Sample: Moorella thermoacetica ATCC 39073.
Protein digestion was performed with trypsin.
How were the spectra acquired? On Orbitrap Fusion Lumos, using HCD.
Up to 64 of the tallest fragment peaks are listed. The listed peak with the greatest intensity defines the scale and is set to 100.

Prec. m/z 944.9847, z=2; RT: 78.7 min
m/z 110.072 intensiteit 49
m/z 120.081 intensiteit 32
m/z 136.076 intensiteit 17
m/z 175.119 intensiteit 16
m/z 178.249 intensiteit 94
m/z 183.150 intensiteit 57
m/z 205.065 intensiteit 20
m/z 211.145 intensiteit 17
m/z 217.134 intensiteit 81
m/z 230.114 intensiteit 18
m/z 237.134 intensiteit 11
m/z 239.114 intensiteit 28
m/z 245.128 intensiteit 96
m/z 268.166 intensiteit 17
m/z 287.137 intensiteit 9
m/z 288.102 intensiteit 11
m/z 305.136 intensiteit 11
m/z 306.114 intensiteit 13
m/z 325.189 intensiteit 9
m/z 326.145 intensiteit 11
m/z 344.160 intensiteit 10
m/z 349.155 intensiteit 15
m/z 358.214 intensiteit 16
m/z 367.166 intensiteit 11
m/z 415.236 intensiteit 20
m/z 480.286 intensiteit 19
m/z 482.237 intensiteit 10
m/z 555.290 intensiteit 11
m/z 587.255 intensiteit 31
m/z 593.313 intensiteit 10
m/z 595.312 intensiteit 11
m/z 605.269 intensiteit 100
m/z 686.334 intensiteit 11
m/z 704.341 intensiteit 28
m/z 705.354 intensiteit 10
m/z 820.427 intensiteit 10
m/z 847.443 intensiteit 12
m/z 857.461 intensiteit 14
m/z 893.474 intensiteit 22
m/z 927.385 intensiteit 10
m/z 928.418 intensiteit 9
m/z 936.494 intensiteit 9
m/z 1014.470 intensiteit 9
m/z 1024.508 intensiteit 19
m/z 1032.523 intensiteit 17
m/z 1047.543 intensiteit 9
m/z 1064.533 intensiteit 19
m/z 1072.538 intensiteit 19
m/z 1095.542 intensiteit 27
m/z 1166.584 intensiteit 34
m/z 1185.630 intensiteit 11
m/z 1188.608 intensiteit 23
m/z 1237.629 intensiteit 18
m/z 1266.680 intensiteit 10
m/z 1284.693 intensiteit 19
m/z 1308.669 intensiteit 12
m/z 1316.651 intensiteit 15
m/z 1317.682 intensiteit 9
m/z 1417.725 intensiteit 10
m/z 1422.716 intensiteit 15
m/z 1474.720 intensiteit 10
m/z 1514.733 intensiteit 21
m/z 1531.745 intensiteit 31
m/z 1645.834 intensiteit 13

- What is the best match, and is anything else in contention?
  FPIGGTGAGVTNIVHTQGY
Posterior probability: 99%

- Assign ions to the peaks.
  367.17	y3+
605.27	y5+
704.34	y6+
1032.52	y9+
1188.61	y11+
1316.65	y13+
1417.73	y14+
1474.72	y15+
1531.75	y16+
245.13	b2+
358.21	b3+
415.24	b4+
857.46	b10+
1072.54	b12+
1185.63	b13+
1284.69	b14+
587.26	y5-H2O+
686.33	y6-H2O+
1514.73	y16-NH3+
555.29	b6-H2O+
1266.68	b14-H2O+
217.13	a2+
183.15	int(PI-CO)
211.15	int(PI)
230.11	int(TQ)
237.13	int(VH)
239.11	int(HT)
268.17	int(PIG)
287.14	int(TQG)
325.19	int(PIGG)
110.07	imm H
120.08	imm F
136.08	imm Y